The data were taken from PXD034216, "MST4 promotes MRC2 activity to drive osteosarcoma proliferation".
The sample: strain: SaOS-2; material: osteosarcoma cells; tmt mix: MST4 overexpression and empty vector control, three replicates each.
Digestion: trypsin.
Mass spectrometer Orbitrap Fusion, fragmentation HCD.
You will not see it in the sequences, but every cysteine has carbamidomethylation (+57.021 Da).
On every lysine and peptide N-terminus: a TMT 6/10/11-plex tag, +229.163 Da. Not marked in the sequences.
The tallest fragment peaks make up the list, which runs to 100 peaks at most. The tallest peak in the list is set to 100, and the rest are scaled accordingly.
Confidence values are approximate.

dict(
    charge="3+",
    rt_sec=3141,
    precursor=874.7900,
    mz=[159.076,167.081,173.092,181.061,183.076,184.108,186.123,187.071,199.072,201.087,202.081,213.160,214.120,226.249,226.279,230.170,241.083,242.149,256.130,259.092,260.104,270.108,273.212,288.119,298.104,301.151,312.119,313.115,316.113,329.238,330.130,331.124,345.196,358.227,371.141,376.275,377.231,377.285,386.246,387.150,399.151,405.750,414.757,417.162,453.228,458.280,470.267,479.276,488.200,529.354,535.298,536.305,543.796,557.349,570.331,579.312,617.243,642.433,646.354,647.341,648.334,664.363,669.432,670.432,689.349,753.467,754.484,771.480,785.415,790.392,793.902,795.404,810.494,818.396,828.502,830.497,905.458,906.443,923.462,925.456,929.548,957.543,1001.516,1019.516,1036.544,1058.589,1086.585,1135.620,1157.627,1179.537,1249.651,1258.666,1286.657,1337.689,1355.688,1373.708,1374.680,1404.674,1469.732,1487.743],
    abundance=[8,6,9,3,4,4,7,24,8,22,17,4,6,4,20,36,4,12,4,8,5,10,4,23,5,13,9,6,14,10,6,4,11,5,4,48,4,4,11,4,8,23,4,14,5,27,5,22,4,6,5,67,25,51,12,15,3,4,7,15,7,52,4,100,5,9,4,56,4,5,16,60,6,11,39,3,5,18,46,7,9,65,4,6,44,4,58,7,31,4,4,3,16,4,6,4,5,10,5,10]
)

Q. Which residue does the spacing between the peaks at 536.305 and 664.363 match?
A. The peaks are 128.058 apart, matching glutamine (Q) with residue mass 128.059.

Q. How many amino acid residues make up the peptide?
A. Residue count: 19.

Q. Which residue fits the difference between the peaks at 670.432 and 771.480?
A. The step is 101.048; threonine (T) has residue mass 101.048 and matches it.

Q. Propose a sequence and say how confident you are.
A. VEVITGEEAESNVLQMQCK (prob. 99%)

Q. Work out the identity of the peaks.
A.
159.076 → internal TG
173.092 → internal EA-CO
183.076 → internal EA-H2O
186.123 → internal NV-CO
187.071 → internal GE
201.087 → internal EA
202.081 → internal SN
213.160 → internal VI
214.120 → internal NV
230.170 → tag ion
241.083 → internal EE-H2O
242.149 → internal LQ
259.092 → internal EE
260.104 → internal QM
270.108 → internal TGE-H2O
288.119 → internal TGE
298.104 → internal GEE-H2O
301.151 → internal SNV
312.119 → internal EEA-H2O
313.115 → internal ESN-H2O
316.113 → internal GEE
329.238 → b(1)+
330.130 → internal EEA
331.124 → internal ESN
376.275 → y(1)+
387.150 → internal GEEA
417.162 → internal TGEE
458.280 → b(2)+
529.354 → a(3)+
536.305 → y(2)+
557.349 → b(3)+
642.433 → a(4)+
646.354 → y(3)-H2O+
647.341 → y(3)-NH3+
664.363 → y(3)+
670.432 → b(4)+
753.467 → b(5)-H2O+
771.480 → b(5)+
795.404 → y(4)+
810.494 → b(6)-H2O+
828.502 → b(6)+
906.443 → y(5)-NH3+
923.462 → y(5)+
929.548 → a(7)+
957.543 → b(7)+
1019.516 → y(6)-NH3+
1036.544 → y(6)+
1058.589 → a(8)+
1086.585 → b(8)+
1135.620 → y(7)+
1157.627 → b(9)+
1249.651 → y(8)+
1258.666 → a(10)+
1286.657 → b(10)+
1355.688 → b(11)-H2O+
1373.708 → b(11)+
1469.732 → b(12)-H2O+
1487.743 → b(12)+

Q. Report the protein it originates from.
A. Ran-binding protein 3 (RANBP3, Q9H6Z4), residues 389 to 407.